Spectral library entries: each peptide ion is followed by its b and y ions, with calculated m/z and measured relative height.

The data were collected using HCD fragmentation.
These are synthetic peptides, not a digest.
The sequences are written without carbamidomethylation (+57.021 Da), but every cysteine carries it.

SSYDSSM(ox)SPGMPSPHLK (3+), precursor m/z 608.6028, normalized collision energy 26
147.113[565] <y1>
175.071[1881] <b2>
260.197[190] <y2>
338.135[131] <b3>
339.700[3464] <y6^2>
405.221[180] <y7^2>
453.162[640] <b4>
482.258[1969] <y9^2>
494.309[1240] <y4>
525.774[632] <y10^2>
581.341[580] <y5>
599.291[2053] <y11^2>
642.807[617] <y12^2>
678.393[10000] <y6>
686.323[1576] <y13^2>
743.837[2717] <y14^2>
809.434[568] <y7>
825.369[3130] <y15^2>
861.293[559] <b8>
866.455[1299] <y8>
868.885[571] <y16^2>
963.508[3079] <y9>
1015.367[1838] <b10>
1050.540[1190] <y10>

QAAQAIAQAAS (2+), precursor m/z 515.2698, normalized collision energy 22
106.050[3902] <y1>
177.087[6400] <y2>
200.103[6118] <b2>
248.124[2684] <y3>
271.140[4456] <b3>
376.183[836] <y4>
399.199[1814] <b4>
447.220[5940] <y5>
470.236[2343] <b5>
583.320[10000] <b6>
631.341[958] <y7>
654.357[3397] <b7>
782.416[5602] <b8>
853.453[5973] <b9>

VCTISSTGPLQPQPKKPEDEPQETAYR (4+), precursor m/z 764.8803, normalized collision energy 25
175.119[777] <y1>
260.106[5288] <b2>
361.154[2937] <b3>
432.714[717] <y7^2>
474.238[555] <b4>
638.318[1125] <y16^3>
667.797[522] <y11^2>
731.844[655] <y12^2>
749.350[1116] <b7>
751.050[1836] <y19^3>
770.057[2888] <y20^3>
803.740[2052] <y21^3>
832.750[3303] <y22^3>
844.418[1871] <y14^2>
861.761[10000] <y23^3>
864.421[1119] <y7>
899.456[4209] <y24^3>
908.447[576] <y15^2>
933.138[7451] <y25^3>
956.974[5513] <y16^2>
961.467[450] <b26^3>
986.482[959] <y26^3>
993.464[752] <y8>
1032.525[1387] <b19^2>
1126.071[820] <y19^2>
1154.582[1443] <y20^2>
1292.138[1000] <y23^2>
1334.586[859] <y11>

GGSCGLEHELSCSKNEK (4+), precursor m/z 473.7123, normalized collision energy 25
115.050[1342] <b2>
147.113[475] <y1>
202.082[760] <b3>
383.182[123] <y6^2>
411.196[632] <y10^3>
426.698[204] <y7^2>
454.210[732] <y11^3>
483.240[489] <y8^2>
491.905[543] <y12^3>
510.912[10000] <y13^3>
547.761[710] <y9^2>
564.256[8018] <y14^3>
582.579[189] <b16^3>
593.266[7593] <y15^3>
605.325[443] <y5>
612.273[137] <y16^3>
616.290[575] <y10^2>
680.812[763] <y11^2>
737.354[336] <y12^2>
765.865[2251] <y13^2>
852.388[159] <y7>